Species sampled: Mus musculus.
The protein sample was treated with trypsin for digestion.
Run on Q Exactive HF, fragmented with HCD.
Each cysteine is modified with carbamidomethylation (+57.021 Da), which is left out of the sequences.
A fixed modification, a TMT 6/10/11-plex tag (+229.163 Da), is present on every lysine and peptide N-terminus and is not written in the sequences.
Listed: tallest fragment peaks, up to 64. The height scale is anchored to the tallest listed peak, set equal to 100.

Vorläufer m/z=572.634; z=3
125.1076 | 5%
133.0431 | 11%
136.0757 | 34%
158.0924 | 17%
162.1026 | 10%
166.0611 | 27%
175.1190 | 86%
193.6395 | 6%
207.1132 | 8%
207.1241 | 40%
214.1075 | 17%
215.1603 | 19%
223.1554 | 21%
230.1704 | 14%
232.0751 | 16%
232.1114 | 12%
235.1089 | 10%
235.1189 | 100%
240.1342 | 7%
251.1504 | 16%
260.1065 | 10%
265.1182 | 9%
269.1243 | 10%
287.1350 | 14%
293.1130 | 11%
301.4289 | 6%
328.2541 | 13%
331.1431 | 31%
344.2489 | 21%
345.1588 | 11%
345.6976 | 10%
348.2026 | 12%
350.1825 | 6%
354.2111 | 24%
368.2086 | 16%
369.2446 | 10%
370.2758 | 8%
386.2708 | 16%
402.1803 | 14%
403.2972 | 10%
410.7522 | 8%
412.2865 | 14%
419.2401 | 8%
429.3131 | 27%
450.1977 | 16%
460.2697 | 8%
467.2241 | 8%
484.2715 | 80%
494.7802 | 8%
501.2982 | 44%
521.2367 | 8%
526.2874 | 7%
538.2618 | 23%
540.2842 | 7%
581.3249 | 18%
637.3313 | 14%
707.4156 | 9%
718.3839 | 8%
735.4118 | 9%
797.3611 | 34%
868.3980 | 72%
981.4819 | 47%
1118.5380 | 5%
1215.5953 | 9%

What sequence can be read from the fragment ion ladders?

At charge 3+, a precursor m/z of 572.634 gives a neutral mass of 1714.880 Da.

Starting from water plus a proton (19.018), the y series reads from the C-terminus:
y1 175.1190: +156.1012 = R
y3 467.2241: +292.1051 = possibly E + Y (order not shown)
y4 538.2618: +71.0377 = A
y5 637.3313: +99.0695 = V
y6 797.3611: +160.0298 = C(+57.02)
y7 868.3980: +71.0369 = A
y8 981.4819: +113.0839 = L/I
y9 1118.5380: +137.0561 = H
y10 1215.5953: +97.0573 = P
Remainder from the last y ion to MH+: 500.29 = possibly D + R, after taking off the terminal +229.16 (order not shown)

b-ion series, N-terminus onward, starting at 1.007 (a proton):
b1 386.2708: +385.2635 = R with the terminal +229.16
b2 501.2982: +115.0274 = D
b4 735.4118: +234.1136 = possibly A + Y, or F + S, or H + P (order not shown)

Reading, N- to C-terminus: RDPHLACVA<292.1051>R (unresolved stretches are given as masses). Mass does not tell L from I, so L stands for either.

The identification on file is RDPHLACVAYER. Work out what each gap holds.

292.1051 Da is YE, whose residues add up to 292.106.
Total: 1714.878 Da calculated, 1714.880 Da from the precursor.

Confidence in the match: 0.99
Interpreted peaks: 133.0431 imm C(cam); 136.0757 imm Y; 158.0924 y1-NH3; 175.1190 y1; 193.6395 b1++; 207.1132 internal AY-CO; 207.1241 internal PH-CO; 230.1704 intact tag; 232.0751 internal AC; 232.1114 internal CV-CO; 235.1089 internal AY; 235.1189 internal PH; 251.1504 b2++; 260.1065 internal CV; 265.1182 internal YE-CO; 287.1350 y2-NH3; 293.1130 internal YE; 331.1431 internal ACV; 345.1588 internal LAC; 348.2026 internal PHL; 368.2086 b4++; 386.2708 b1; 402.1803 internal ACVA; 419.2401 internal PHLA; 450.1977 y3-NH3; 460.2697 b6++; 467.2241 y3; 484.2715 b2-NH3; 501.2982 b2; 521.2367 y4-NH3; 538.2618 y4; 540.2842 b7++; 581.3249 b3-NH3; 637.3313 y5; 707.4156 a4; 718.3839 b4-NH3; 735.4118 b4; 797.3611 y6; 868.3980 y7; 981.4819 y8; 1118.5380 y9; 1215.5953 y10